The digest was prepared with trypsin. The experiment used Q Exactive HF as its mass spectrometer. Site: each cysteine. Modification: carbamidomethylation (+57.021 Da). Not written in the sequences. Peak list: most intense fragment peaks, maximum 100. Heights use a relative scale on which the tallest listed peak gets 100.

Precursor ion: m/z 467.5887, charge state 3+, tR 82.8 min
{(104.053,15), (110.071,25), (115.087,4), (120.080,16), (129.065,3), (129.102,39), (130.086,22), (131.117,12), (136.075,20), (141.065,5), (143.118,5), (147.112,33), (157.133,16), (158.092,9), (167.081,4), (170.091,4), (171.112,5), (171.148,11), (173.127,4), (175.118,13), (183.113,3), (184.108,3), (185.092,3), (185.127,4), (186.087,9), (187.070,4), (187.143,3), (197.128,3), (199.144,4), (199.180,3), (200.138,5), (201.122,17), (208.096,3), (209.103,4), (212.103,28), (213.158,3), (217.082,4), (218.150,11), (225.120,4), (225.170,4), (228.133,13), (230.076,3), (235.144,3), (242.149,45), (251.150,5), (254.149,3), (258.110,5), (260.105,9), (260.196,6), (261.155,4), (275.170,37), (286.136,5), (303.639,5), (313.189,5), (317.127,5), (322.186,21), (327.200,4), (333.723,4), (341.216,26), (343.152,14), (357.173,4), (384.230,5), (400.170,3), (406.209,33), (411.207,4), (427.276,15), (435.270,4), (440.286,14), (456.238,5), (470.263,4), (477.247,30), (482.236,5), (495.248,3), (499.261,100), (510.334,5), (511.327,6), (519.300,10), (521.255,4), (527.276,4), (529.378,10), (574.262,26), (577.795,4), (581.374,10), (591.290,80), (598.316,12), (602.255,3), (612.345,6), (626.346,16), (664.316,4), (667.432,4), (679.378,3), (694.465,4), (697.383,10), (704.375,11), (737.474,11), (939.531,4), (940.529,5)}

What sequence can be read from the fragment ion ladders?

A precursor at m/z 467.5887 with charge 3+ means a neutral mass of 1399.744 Da.

Start at 19.018 (water plus a proton) and follow the y series from the C-terminus:
y1 147.112: +128.094 = K
y2 218.150: +71.038 = A
y3 275.170: +57.020 = G
y4 406.209: +131.039 = M
y5 477.247: +71.038 = A
y6 591.290: +114.043 = N
y7 704.375: +113.085 = L/I
MH+ exceeds the last y ion by 696.38, corresponding to a gap, not read here

From a start of one proton (1.007), the b ions read from the N-terminal end:
b2 242.149: +241.142 = a gap that fits L/I + Q (order open)
b3 341.216: +99.067 = V
b4 440.286: +99.070 = V
b5 511.327: +71.041 = A
b6 626.346: +115.019 = D
b7 697.383: +71.037 = A

Result: [241.142 Da]VVADALNAMGAK, incomplete where a mass is shown. Leu and Ile weigh the same, so both are written L.

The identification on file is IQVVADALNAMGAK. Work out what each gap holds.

241.142 Da is IQ, whose residues add up to 241.143.
The peptide's calculated mass is 1399.749 Da.

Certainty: very strong
Fragment matches:
  104.053 immonium M
  129.065 internal GA
  129.102 y1-H2O
  130.086 y1-NH3
  143.118 internal VA-CO
  147.112 y1
  157.133 internal AL-CO
  158.092 internal NA-CO
  171.112 internal VA
  171.148 internal VV-CO
  185.127 internal AL
  186.087 internal NA
  187.070 internal AD
  199.144 internal VV
  200.138 y2-H2O
  201.122 y2-NH3
  218.150 y2
  225.120 b2-NH3
  228.133 internal QV
  242.149 b2
  258.110 internal ADA
  260.105 internal AMG
  275.170 y3
  286.136 internal VAD
  317.127 internal NAM
  327.200 internal QVV
  341.216 b3
  357.173 internal VADA
  406.209 y4
  440.286 b4
  477.247 y5
  511.327 b5
  574.262 y6-NH3
  591.290 y6
  626.346 b6
  679.378 b7-H2O
  697.383 b7
  704.375 y7